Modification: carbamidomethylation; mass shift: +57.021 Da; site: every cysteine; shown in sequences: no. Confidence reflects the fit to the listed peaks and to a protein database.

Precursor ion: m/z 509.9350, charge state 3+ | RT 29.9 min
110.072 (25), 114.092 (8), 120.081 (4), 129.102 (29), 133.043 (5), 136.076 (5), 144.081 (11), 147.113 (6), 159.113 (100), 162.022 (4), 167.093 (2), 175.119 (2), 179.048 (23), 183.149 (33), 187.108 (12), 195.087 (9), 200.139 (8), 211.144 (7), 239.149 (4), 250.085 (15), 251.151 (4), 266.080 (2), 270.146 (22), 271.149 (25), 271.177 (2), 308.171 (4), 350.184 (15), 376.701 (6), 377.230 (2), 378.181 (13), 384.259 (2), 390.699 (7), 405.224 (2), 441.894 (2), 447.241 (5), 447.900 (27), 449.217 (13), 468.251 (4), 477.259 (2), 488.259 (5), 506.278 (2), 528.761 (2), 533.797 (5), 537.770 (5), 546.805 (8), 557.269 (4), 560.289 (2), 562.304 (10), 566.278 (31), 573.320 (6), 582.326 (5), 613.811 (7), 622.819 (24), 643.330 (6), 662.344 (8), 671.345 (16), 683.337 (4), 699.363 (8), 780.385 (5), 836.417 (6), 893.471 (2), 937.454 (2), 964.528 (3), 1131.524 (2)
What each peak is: 110.07 [immonium H] | 133.04 [immonium C(cam)] | 159.11 [a2] | 167.09 [GH-28 internal] | 179.05 [y1] | 183.15 [PL-28 internal] | 187.11 [b2] | 195.09 [GH internal] | 200.14 [AK internal] | 211.14 [PL internal] | 250.09 [y2] | 251.15 [HL internal] | 271.18 [AKA internal] | 308.17 [LGH internal] | 350.18 [y6^2] | 378.18 [y3] | 384.26 [LAKA internal] | 405.22 [PLGH internal] | 447.90 [y12^3] | 449.22 [y4] | 528.76 [y9-18^2] | 537.77 [y9^2] | 557.27 [y10-18^2] | 562.30 [y5] | 566.28 [y10^2] | 573.32 [b6-18] | 613.81 [y11-18^2] | 622.82 [y11^2] | 643.33 [PLGHTH internal] | 662.34 [y12-18^2] | 671.35 [y12^2] | 699.36 [y6] | 836.42 [y7]
Possible identities:
#1 SVPLGHTHHLAKAC [high]
Modifications: only the fixed ones
Molecular formula: C66H106N22O18S
Monoisotopic mass: 1526.7776 Da
Error: +3.6 ppm
Intensity explained: 70%
Bonds covered: 11 of 13
From protein: Importin-4 (IPO4, Q8TEX9)
Location: 446-459
Protein's organism: Homo sapiens
Neutral mass: 1526.783 Da
Order taken from the database: S1-V2, H6-T7

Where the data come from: Organism(s): Homo sapiens. Recorded for this sample: material: cells; extract: streptavidin-enriched probe-labelled cysteine peptides; method: light/heavy isotopic azido-biotin labelling, quantification. Fragmentation technique: HCD.